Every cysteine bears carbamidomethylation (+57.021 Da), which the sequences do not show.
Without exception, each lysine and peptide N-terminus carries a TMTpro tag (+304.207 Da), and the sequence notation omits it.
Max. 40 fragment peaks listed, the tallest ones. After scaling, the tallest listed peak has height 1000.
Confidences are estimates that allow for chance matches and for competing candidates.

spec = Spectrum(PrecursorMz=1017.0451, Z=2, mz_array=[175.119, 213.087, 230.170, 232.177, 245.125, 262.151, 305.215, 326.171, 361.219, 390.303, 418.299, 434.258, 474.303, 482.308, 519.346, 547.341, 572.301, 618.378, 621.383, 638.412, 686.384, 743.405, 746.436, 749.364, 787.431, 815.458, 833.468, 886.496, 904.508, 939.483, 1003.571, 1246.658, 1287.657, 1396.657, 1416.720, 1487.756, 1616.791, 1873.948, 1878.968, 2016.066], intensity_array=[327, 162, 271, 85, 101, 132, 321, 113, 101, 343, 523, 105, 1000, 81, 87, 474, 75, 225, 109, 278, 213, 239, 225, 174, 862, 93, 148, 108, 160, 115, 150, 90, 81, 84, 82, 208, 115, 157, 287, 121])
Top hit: LEAQSAVQDTPDIVSR
Conf.: secure, 99%
Mods: only the fixed ones; Chemical formula: C80[13C]7H146N22[15N]2O31; Theoretical neutral mass: 2032.0761 Da; Organism: Homo sapiens; Neutral mass: 2032.076 Da; Residues the ladder does not order: Q8-D9, P11-D12
Interpreted peaks: 175.119 -> y1, 213.087 -> int. PD, 245.125 -> y2-NH3, 262.151 -> y2, 305.215 -> cleaved tag, 326.171 -> int. PDI, 361.219 -> y3, 390.303 -> a1, 418.299 -> b1, 474.303 -> y4, 519.346 -> a2, 547.341 -> b2, 572.301 -> y5-NH3, 618.378 -> b3, 686.384 -> y6, 746.436 -> b4, 787.431 -> y7, 815.458 -> b5-H2O, 833.468 -> b5, 886.496 -> b6-H2O, 904.508 -> b6, 1003.571 -> b7, 1246.658 -> b9, 1287.657 -> y12

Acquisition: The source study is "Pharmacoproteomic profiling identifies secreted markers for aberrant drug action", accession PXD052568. Sample from Homo sapiens. Sample conditions: strain: HepaRG. Digestion of the proteins employed trypsin.